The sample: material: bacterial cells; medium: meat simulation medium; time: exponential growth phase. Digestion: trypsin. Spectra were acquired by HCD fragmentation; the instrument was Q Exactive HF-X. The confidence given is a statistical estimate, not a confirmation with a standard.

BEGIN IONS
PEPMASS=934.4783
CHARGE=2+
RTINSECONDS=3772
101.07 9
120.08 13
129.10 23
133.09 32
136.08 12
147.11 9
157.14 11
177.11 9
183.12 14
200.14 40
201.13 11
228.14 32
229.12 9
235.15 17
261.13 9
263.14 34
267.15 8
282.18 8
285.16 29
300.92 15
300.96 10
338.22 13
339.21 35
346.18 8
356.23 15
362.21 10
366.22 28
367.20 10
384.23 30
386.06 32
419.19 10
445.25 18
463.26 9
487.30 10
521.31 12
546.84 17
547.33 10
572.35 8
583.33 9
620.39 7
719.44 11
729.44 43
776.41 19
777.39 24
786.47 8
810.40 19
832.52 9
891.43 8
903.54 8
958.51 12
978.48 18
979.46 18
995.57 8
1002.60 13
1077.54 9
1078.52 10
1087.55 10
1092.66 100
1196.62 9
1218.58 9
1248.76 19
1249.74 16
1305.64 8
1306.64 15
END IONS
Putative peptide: VYVTVDLVSDPVDN(deam)GFK (60%)
Precursor neutral mass: 1866.942 Da
Peaks accounted for: 120.08 = immonium F, 129.10 = y1-H2O, 136.08 = immonium Y, 147.11 = y1, 235.15 = a2, 263.14 = b2, 362.21 = b3, 445.25 = b4-H2O, 463.26 = b4, 777.39 = y7, 979.46 = y9, 1078.52 = y10, 1306.64 = y12